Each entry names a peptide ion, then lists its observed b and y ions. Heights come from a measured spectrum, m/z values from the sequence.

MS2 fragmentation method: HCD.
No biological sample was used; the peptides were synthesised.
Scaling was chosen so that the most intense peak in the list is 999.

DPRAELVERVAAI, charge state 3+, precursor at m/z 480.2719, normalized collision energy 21
132.102 (Intensität 272) (y1)
203.139 (Intensität 171) (y2)
274.176 (Intensität 12) (y3)
285.138 (Intensität 30) (b5²⁺)
329.698 (Intensität 9) (y6²⁺)
341.680 (Intensität 75) (b6²⁺)
373.245 (Intensität 7) (y4)
379.232 (Intensität 49) (y7²⁺)
391.214 (Intensität 58) (b7²⁺)
435.774 (Intensität 10) (y8²⁺)
440.225 (Intensität 2) (b4)
455.735 (Intensität 6) (b8²⁺)
529.346 (Intensität 32) (y5)
533.786 (Intensität 28) (b9²⁺)
569.268 (Intensität 77) (b5)
583.320 (Intensität 69) (b10²⁺)
613.864 (Intensität 4) (y11²⁺)
618.838 (Intensität 409) (b11²⁺)
654.357 (Intensität 999) (b12²⁺)
658.388 (Intensität 279) (y6)
682.352 (Intensität 182) (b6)
757.457 (Intensität 79) (y7)
781.420 (Intensität 14) (b7)
870.541 (Intensität 8) (y8)

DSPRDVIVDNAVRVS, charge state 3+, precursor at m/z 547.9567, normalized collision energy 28
106.050 (Intensität 112) (y1)
203.066 (Intensität 75) (b2)
205.118 (Intensität 35) (y2)
266.166 (Intensität 10) (y5²⁺)
286.127 (Intensität 24) (b5²⁺)
323.188 (Intensität 41) (y6²⁺)
335.661 (Intensität 108) (b6²⁺)
361.219 (Intensität 230) (y3)
380.701 (Intensität 30) (y7²⁺)
392.203 (Intensität 187) (b7²⁺)
430.235 (Intensität 54) (y8²⁺)
441.738 (Intensität 85) (b8²⁺)
460.288 (Intensität 654) (y4)
499.251 (Intensität 66) (b9²⁺)
531.325 (Intensität 329) (y5)
556.273 (Intensität 54) (b10²⁺)
571.247 (Intensität 81) (b5)
591.791 (Intensität 138) (b11²⁺)
645.368 (Intensität 464) (y6)
670.315 (Intensität 628) (b6)
719.376 (Intensität 89) (b13²⁺)
720.402 (Intensität 161) (y13²⁺)
760.395 (Intensität 731) (y7)
768.910 (Intensität 246) (b14²⁺)
783.400 (Intensität 999) (b7)
859.463 (Intensität 257) (y8)
882.468 (Intensität 175) (b8)
997.495 (Intensität 131) (b9)
1111.538 (Intensität 27) (b10)
1182.575 (Intensität 10) (b11)

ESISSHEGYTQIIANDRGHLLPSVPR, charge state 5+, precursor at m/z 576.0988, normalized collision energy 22
217.082 (Intensität 54) (b2)
272.172 (Intensität 21) (y2)
278.166 (Intensität 741) (y5²⁺)
334.708 (Intensität 35) (y6²⁺)
371.240 (Intensität 9) (y3)
458.272 (Intensität 41) (y4)
477.932 (Intensität 54) (y13³⁺)
515.627 (Intensität 344) (y14³⁺)
546.236 (Intensität 22) (b10²⁺)
553.321 (Intensität 591) (y15³⁺)
555.325 (Intensität 999) (y5)
596.008 (Intensität 325) (y16³⁺)
629.690 (Intensität 289) (y17³⁺)
668.409 (Intensität 30) (y6)
680.876 (Intensität 45) (y12²⁺)
684.045 (Intensität 28) (y18³⁺)
699.331 (Intensität 58) (b19³⁺)
703.052 (Intensität 73) (y19³⁺)
716.394 (Intensität 154) (y13²⁺)
723.349 (Intensität 24) (b13²⁺)
737.026 (Intensität 48) (b20³⁺)
772.936 (Intensität 124) (y14²⁺)
774.721 (Intensität 32) (b21³⁺)
829.478 (Intensität 44) (y15²⁺)

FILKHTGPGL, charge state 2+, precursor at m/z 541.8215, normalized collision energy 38
132.102 (Intensität 324) (y1)
189.123 (Intensität 75) (y2)
261.160 (Intensität 594) (b2)
286.176 (Intensität 781) (y3)
343.198 (Intensität 203) (y4)
355.203 (Intensität 110) (y7²⁺)
411.745 (Intensität 211) (y8²⁺)
444.245 (Intensität 251) (y5)
468.287 (Intensität 79) (y9²⁺)
476.274 (Intensität 64) (b9²⁺)
581.304 (Intensität 737) (y6)
709.399 (Intensität 600) (y7)
740.445 (Intensität 85) (b6)
797.467 (Intensität 185) (b7)
822.483 (Intensität 999) (y8)
935.567 (Intensität 153) (y9)

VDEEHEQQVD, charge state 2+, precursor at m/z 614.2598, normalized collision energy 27
134.045 (Intensität 88) (y1)
215.103 (Intensität 140) (b2)
233.113 (Intensität 333) (y2)
344.145 (Intensität 39) (b3)
361.172 (Intensität 40) (y3)
434.178 (Intensität 89) (b7²⁺)
442.691 (Intensität 401) (y7²⁺)
473.188 (Intensität 5) (b4)
498.207 (Intensität 658) (b8²⁺)
547.741 (Intensität 133) (b9²⁺)
610.247 (Intensität 43) (b5)
739.289 (Intensität 72) (b6)
755.332 (Intensität 17) (y6)
867.348 (Intensität 302) (b7)
884.374 (Intensität 75) (y7)
995.406 (Intensität 999) (b8)
1013.417 (Intensität 43) (y8)
1094.475 (Intensität 27) (b9)
1128.444 (Intensität 47) (y9)

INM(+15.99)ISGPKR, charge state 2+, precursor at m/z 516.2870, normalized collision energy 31
175.119 (Intensität 165) (y1)
228.134 (Intensität 291) (b2)
272.664 (Intensität 10) (y5²⁺)
329.206 (Intensität 13) (y6²⁺)
375.170 (Intensität 381) (b3)
400.267 (Intensität 59) (y3)
402.723 (Intensität 328) (y7²⁺)
457.288 (Intensität 278) (y4)
459.745 (Intensität 623) (y8²⁺)
488.254 (Intensität 30) (b4)
544.320 (Intensität 999) (y5)
657.404 (Intensität 540) (y6)
804.440 (Intensität 340) (y7)
918.483 (Intensität 174) (y8)